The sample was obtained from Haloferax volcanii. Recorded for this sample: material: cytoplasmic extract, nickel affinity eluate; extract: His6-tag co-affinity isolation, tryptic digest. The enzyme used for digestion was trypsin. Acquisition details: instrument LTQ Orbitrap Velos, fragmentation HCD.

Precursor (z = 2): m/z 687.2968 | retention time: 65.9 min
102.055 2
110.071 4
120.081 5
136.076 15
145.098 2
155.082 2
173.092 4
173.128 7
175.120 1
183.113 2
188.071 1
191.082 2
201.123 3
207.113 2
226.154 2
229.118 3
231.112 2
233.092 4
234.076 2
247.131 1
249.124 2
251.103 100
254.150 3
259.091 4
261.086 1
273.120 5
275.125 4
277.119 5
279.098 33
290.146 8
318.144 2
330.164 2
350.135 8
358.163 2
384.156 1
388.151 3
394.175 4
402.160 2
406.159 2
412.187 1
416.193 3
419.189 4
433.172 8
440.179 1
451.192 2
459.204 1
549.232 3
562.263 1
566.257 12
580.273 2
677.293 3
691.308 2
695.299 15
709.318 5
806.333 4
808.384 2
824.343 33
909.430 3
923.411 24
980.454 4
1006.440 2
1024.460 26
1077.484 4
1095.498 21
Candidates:
1) DYATVEEFERD (0.99)
Elemental formula: C59H84N14O24 | Precursor error: +0.6 ppm | Bond coverage: 8 of 10 | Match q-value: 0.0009 | Precursor neutral mass: 1372.579 Da | Cleavage: one end was not made by the enzyme
Interpreted peaks: 251.103 is a2; 824.343 is y6; 279.098 is b2; 1024.460 is y8; 923.411 is y7; 1095.498 is y9; 695.299 is y5; 136.076 is immonium Y; 566.257 is y4; 433.172 is b4-H2O; 350.135 is b3; 290.146 is y2; 173.128 is int TV-CO; 120.081 is immonium F; 273.120 is y2-NH3; 277.119 is int EF; 1077.484 is y9-H2O; 259.091 is int EE; 806.333 is y6-H2O; 419.189 is y3; 173.092 is int AT; 201.123 is int TV; 229.118 is int VE; 549.232 is y4-NH3; 677.293 is y5-H2O; 388.151 is int EEF-H2O; 406.159 is int EEF; 249.124 is int EF-CO; 358.163 is int VEE; 1006.440 is y8-H2O; 102.055 is immonium E; 183.113 is int TV-H2O; 145.098 is int AT-CO; 402.160 is y3-NH3; 155.082 is int AT-H2O; 330.164 is int TVE; 562.263 is int EFER; 261.086 is b2-H2O